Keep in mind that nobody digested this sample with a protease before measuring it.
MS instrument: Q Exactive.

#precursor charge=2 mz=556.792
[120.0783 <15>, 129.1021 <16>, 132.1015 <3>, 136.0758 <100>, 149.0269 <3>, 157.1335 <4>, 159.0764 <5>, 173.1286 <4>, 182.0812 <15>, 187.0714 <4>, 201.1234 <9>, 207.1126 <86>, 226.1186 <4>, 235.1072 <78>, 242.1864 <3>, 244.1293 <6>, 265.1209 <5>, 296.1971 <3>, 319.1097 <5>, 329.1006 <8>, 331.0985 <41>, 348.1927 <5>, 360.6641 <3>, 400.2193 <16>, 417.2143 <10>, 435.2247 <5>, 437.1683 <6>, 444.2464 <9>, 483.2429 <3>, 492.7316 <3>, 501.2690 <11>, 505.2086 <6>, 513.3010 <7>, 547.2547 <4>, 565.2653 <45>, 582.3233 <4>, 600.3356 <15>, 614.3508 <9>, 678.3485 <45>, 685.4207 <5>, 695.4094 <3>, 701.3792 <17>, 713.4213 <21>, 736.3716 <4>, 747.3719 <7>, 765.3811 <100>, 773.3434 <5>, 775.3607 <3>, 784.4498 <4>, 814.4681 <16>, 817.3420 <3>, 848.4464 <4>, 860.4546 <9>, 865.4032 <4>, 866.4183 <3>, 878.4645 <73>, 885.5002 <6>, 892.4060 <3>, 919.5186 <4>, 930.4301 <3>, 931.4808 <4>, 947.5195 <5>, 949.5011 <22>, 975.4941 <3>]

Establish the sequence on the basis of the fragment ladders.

Precursor (2+) at m/z 556.792: neutral mass 1111.569 Da.

The y-ion series, read from the C-terminus, with a start of 19.018 (water plus a proton):
y2 265.1209: +246.1031 = possibly M(+15.99) + V
y4 437.1683: +172.0474 = possibly D + G
y5 565.2653: +128.0970 = K
y6 678.3485: +113.0832 = L/I
y7 765.3811: +87.0326 = S
y8 878.4645: +113.0834 = L/I
y9 949.5011: +71.0366 = A
MH+ minus the last y ion: 163.08 = Y

b ladder (N-terminus first), start = proton (1.007):
b2 235.1072: +234.0999 = possibly A + Y, or F + S, or H + P
b3 348.1927: +113.0855 = L/I
b4 435.2247: +87.0320 = S
b? 848.4464: +413.2217 = a stretch of undetermined residues
b? 947.5195: +99.0731 = V
The last b ion falls 147.05 short of MH+ minus water, which corresponds to M(+15.99)

What the steps support is YALSLK(172.0474 Da)VM(ox); they leave the rest open. Leu and Ile weigh the same, so both are written L.

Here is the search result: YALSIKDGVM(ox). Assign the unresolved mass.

Gap 172.0474 -> DG (172.048)
Its calculated mass is 1111.558 Da, and the precursor gives 1111.569.

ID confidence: 0.99
Peaks accounted for: 265.1209 y2, 437.1683 y4, 565.2653 y5, 678.3485 y6, 765.3811 y7, 878.4645 y8, 949.5011 y9, 235.1072 b2, 348.1927 b3, 435.2247 b4, 848.4464 b8, 947.5195 b9, 201.1234 y2-CH4SO, 501.2690 y5-CH4SO, 547.2547 y5-H2O, 614.3508 y6-CH4SO, 701.3792 y7-CH4SO, 747.3719 y7-H2O, 814.4681 y8-CH4SO, 860.4546 y8-H2O, 885.5002 y9-CH4SO, 417.2143 b4-H2O, 207.1126 a2, 919.5186 a9, 242.1864 internal-IK, 244.1293 internal-KD, 400.2193 internal-KDGV, 444.2464 internal-SIKD, 136.0758 imm. Y